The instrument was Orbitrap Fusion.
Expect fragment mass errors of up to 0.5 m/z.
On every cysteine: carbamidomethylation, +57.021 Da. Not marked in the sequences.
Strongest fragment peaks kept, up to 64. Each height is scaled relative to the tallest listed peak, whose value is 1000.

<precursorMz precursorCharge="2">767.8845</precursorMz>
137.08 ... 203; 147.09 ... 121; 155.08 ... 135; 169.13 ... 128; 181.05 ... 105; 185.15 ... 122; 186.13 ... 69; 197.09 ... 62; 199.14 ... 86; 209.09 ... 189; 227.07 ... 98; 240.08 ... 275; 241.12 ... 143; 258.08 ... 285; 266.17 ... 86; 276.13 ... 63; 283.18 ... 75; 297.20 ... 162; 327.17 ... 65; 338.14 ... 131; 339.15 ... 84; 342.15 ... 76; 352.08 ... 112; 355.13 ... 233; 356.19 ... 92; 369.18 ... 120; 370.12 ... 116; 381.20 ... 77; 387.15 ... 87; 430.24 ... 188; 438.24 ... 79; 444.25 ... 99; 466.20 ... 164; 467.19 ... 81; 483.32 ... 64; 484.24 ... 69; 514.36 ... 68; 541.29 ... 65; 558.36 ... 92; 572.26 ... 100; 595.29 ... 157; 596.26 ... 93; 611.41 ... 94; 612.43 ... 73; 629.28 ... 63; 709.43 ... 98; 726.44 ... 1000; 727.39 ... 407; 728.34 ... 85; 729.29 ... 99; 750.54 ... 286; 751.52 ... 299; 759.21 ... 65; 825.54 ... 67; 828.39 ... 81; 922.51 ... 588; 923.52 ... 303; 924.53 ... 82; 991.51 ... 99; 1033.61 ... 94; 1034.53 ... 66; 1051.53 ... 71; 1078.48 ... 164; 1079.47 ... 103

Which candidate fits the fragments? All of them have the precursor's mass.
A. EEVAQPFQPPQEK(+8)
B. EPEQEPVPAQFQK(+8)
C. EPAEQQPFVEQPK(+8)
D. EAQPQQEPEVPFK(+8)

Candidate B, EPEQEPVPAQFQK(+8). Matching the b and y ions to the spectrum gives 1 for A, 12 for B, 2 for C and 1 for D.

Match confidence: secure, 99%
What each peak is:
* 726.44 = y6
* 922.51 = y8
* 727.39 = y6 13C
* 923.52 = y8 13C
* 137.08 = y1-18
* 209.09 = b2-18
* 430.24 = y3
* 466.20 = b4-18
* 595.29 = b5-18
* 155.08 = y1
* 338.14 = b3-18
* 709.43 = y6-17
* 227.07 = b2
* 611.41 = y5-18
* 1033.61 = y9-18
* 558.36 = y4
* 266.17 = y2-17
* 199.14 = a2
* 283.18 = y2
* 1051.53 = y9
* 484.24 = b4
* 825.54 = y7
* 541.29 = y4-17
* 629.28 = y5